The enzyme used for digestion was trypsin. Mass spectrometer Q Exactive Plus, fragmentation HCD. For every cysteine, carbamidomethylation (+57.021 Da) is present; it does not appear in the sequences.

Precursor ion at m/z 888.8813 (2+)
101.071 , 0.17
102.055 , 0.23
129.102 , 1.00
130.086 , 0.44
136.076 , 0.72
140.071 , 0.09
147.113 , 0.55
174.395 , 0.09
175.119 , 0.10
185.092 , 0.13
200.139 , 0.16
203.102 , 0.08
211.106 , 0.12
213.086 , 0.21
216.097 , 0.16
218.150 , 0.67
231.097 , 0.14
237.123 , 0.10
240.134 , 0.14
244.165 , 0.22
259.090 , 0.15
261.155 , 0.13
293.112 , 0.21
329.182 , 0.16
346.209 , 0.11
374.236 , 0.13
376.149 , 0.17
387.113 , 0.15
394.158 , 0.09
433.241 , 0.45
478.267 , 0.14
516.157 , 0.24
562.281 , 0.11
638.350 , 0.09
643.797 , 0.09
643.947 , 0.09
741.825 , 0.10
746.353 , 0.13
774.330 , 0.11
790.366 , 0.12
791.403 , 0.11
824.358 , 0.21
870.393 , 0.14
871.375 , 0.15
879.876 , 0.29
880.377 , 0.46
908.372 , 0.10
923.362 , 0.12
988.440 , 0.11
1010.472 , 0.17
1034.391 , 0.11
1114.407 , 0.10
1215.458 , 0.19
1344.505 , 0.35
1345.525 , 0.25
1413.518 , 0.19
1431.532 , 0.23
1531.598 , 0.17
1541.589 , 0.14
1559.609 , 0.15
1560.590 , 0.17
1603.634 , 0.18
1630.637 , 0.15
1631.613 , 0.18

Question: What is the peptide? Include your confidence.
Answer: ETYEEDREYESQAK
Assignment confidence: 0.99

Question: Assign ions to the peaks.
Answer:
m/z 129.102: y1-H2O
m/z 136.076: immonium Y
m/z 218.150: y2
m/z 147.113: y1
m/z 880.377: p-NH3++
m/z 433.241: y4
m/z 130.086: y1-NH3
m/z 1344.505: b10
m/z 879.876: p-H2O++
m/z 102.055: a1
m/z 1431.532: b11
m/z 293.112: int(YE)
m/z 824.358: y13++
m/z 213.086: b2-H2O
m/z 1215.458: b9
m/z 1413.518: b11-H2O
m/z 1010.472: y8
m/z 101.071: immonium Q
m/z 376.149: b3-H2O
m/z 329.182: y3-NH3
m/z 200.139: y2-H2O
m/z 216.097: int(SQ)
m/z 1559.609: b12
m/z 259.090: int(EE)
m/z 1630.637: b13
m/z 231.097: b2
m/z 1541.589: b12-H2O
m/z 923.362: b7
m/z 346.209: y3
m/z 1034.391: b8-H2O
m/z 562.281: y5
m/z 394.158: b3
m/z 203.102: a2

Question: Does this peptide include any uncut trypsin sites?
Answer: n = 1; after R7.

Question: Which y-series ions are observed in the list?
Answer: y1, y2, y3, y4, y5, y8 and y13.

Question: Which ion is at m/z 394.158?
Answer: m/z 394.158: b3, the first 3 residues (ETY), charge 1+.

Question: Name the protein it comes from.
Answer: Heterogeneous nuclear ribonucleoprotein L-like (HNRNPLL, Q8WVV9), residues 10 to 23.